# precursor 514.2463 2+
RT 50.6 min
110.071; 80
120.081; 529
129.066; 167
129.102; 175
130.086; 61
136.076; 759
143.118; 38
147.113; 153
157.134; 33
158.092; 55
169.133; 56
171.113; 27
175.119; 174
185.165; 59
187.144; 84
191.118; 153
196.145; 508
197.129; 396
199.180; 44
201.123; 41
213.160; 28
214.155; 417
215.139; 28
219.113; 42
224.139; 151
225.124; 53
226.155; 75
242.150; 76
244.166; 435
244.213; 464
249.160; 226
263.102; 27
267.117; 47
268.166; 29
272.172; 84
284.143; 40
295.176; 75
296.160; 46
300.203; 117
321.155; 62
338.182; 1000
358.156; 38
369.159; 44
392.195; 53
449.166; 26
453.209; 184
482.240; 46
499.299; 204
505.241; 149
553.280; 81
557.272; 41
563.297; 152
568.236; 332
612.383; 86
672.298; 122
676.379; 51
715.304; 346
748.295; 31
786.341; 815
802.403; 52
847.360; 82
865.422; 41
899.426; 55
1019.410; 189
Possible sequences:
1. QIAFDDYR | 99%
Theoretical neutral mass: 1026.4771 Da
Cleavages seen: 7 of 7
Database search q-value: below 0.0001
Measured neutral mass: 1026.478 Da
Residues whose order the peaks leave open: none
Annotation:
175.119,y1
338.182,y2
453.209,y3
568.236,y4
715.304,y5
358.156,y5++
786.341,y6
899.426,y7
242.150,b2
158.092,y1-NH3
321.155,y2-NH3
224.139,b2-H2O
225.124,b2-NH3
295.176,b3-H2O
296.160,b3-NH3
557.272,b5-H2O
672.298,b6-H2O
214.155,a2
505.241,prec-H2O++
191.118,internal-AF-CO
219.113,internal-AF
263.102,internal-FD
449.166,internal-AFDD
120.081,Imm-F
136.076,Imm-Y

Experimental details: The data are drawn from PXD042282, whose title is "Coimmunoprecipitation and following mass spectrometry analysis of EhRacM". Sample species: Entamoeba histolytica HM-1:IMSS. Conditions of this sample: strain: HM-1:IMSS; material: trophozoites; genotype: empty vector (pEhEx-HA mock); treatment: DSP crosslinking; medium: BIS medium; extract: anti-HA co-immunoprecipitation eluate. Protease used: trypsin. The spectra were recorded on Orbitrap Fusion Lumos.